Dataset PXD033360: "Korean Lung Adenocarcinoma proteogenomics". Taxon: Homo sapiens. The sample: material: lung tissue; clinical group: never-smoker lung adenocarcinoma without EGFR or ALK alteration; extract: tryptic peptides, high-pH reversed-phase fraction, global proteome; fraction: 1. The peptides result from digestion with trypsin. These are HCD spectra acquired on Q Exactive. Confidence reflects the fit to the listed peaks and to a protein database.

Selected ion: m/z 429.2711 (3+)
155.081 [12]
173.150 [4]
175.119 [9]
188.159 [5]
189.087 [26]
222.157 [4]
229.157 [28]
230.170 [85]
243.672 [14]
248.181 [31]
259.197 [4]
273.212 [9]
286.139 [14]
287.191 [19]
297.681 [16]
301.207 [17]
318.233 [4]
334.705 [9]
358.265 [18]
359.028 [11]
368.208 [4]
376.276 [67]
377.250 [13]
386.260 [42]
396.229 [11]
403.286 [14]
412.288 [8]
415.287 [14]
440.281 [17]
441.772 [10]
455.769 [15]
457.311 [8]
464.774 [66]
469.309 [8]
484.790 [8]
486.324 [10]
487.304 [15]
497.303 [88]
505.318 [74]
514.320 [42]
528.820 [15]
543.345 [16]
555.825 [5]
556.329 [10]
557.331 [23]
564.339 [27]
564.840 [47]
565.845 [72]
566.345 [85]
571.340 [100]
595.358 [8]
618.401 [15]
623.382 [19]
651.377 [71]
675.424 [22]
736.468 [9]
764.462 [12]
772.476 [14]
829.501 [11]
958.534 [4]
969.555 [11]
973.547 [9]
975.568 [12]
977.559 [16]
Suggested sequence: (tmt)-ARGPGLEK(tmt) (confidence 99%)
Mods: a TMT 6/10/11-plex tag on the N-terminus and a TMT 6/10/11-plex tag on K8
Molecular formula: C51[13C]8H102N14[15N]2O15
Monoisotopic mass: 1284.7920 Da
Precursor mass error: -0.4 ppm
Matched intensity: 41%
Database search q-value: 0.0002
Organism: Homo sapiens
Precursor neutral mass: 1284.791 Da
Order not shown by the fragments: none
Fragment ions: y1 at 376.276, y2 at 505.318, y3 at 618.401, y4 at 675.424, y5 at 772.476, y6 at 829.501, b1 at 301.207, b2 at 457.311, b2^2 at 229.157, b5^2 at 334.705, b7^2 at 455.769, y1-18 at 358.265, y2-18 at 487.304, y7-17^2 at 484.790, b2-17 at 440.281, b3-17 at 497.303, b4-17^2 at 297.681, b5-17 at 651.377, b6-17 at 764.462, a1 at 273.212, intact tag at 230.170